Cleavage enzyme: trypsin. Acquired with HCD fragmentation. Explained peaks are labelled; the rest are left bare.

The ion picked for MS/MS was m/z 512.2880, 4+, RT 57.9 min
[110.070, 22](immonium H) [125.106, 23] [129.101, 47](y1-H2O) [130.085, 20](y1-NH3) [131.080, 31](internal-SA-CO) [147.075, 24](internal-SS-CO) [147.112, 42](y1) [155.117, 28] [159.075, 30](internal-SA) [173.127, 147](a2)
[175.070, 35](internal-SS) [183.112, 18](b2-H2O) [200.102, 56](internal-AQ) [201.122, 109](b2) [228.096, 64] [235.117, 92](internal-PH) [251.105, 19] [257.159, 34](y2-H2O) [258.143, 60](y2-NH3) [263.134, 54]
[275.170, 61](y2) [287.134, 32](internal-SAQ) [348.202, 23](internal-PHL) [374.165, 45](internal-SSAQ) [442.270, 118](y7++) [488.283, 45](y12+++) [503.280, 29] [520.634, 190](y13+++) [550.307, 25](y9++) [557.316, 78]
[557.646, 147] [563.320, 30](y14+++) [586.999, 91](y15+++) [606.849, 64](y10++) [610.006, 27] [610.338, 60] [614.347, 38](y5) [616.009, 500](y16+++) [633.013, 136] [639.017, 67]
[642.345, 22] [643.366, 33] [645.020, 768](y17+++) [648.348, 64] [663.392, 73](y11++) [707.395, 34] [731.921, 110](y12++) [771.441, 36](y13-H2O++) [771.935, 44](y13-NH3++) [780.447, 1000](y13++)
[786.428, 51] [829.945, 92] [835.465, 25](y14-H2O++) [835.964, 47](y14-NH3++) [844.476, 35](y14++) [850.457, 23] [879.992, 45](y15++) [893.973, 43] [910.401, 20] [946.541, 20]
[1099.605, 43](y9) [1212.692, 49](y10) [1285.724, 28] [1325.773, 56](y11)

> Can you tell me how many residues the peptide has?
Residue count: 18.

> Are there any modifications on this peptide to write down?
No, nothing to report.

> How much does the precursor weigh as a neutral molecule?
Taking the proton mass 1.00728 off the m/z and then multiplying by 4 gives 2045.123 Da.

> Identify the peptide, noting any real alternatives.
LSSAQPHLLSELRPLEQK (confident, 99%)

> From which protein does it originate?
DASH complex subunit DAD3 (Rt10032_c03g1640, A0A511KB69, Rhodotorula toruloides), residues 62 to 79 (shared; other genes: 2).

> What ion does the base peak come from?
Peak at m/z 780.447, assigned y13++: the last 13 residues (PHLLSELRPLEQK), charge 2+.

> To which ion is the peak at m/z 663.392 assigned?
m/z 663.392: y11++, the last 11 residues (LLSELRPLEQK), charge 2+.